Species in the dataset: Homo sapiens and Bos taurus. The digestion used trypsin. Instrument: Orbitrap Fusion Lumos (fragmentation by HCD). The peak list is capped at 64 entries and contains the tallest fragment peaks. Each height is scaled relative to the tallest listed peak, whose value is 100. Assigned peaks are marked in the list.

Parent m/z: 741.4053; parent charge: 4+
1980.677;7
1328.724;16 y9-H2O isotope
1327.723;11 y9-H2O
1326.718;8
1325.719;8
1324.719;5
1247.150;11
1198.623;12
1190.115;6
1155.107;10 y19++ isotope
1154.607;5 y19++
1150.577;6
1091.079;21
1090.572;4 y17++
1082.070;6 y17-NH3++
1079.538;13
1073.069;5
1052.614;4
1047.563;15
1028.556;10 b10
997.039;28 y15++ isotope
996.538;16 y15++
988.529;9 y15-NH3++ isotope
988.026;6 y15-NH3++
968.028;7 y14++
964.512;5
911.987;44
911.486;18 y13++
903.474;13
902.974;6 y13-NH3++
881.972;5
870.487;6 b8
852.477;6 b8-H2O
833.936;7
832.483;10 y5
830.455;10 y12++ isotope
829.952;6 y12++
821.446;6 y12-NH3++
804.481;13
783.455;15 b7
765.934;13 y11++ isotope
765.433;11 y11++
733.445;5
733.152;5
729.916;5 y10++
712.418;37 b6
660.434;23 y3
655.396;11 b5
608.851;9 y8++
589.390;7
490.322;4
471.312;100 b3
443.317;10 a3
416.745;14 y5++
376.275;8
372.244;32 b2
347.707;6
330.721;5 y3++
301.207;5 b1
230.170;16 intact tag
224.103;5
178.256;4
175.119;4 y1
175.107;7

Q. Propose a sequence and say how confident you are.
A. (+229.16)-AAVPSGASTGIYEALELRDGDK(+229.16)QR 99%

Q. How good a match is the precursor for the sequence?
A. m/z calculated: 741.4054. Resulting error: -0.2 ppm.